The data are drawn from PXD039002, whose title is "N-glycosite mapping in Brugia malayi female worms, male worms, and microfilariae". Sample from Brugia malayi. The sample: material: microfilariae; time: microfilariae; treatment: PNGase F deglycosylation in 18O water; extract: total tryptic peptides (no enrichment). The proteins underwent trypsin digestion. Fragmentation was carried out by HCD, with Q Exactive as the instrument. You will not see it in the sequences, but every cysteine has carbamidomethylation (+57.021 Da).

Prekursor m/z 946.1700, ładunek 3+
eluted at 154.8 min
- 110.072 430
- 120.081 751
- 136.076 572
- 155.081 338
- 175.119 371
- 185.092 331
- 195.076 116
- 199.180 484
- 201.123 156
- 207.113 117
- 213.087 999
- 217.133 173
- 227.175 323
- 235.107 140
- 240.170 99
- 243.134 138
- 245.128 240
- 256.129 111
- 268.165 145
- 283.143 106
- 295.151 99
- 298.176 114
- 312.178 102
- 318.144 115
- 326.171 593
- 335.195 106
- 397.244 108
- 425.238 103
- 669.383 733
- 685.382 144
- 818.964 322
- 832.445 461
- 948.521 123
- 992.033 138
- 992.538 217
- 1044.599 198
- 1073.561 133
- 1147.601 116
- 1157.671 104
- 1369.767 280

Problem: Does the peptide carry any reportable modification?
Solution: The answer is no.

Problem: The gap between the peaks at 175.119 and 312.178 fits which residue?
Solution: The residue matching the gap of 137.059 is histidine (H), residue mass 137.059.

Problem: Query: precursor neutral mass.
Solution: 2835.488 Da, the result of (m/z minus 1.00728) times 3.

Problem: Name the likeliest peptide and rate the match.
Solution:
- LLETSFYSGTTPGLPDIVLYPFIHR, 0.99

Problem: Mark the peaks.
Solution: y1 (175.12); y2 (312.18); y5 (669.38); y5^2+ (335.20); y6 (832.45); y8 (1044.60); y11 (1369.77); y11^2+ (685.38); y14^2+ (818.96); y17^2+ (948.52); y18^2+ (992.03); y19^2+ (1073.56); b2 (227.18); y2-NH3 (295.15); a2 (199.18); int. PG (155.08); int. PD-CO (185.09); int. SF-CO (207.11); int. PD (213.09); int. PF-CO (217.13); int. SF (235.11); int. LE (243.13); int. PF (245.13); int. TPG (256.13); int. PGL (268.17); int. LPD (326.17); int. PDIV (425.24); imm H (110.07); imm F (120.08); imm Y (136.08); y18^2+ iso1 (992.54)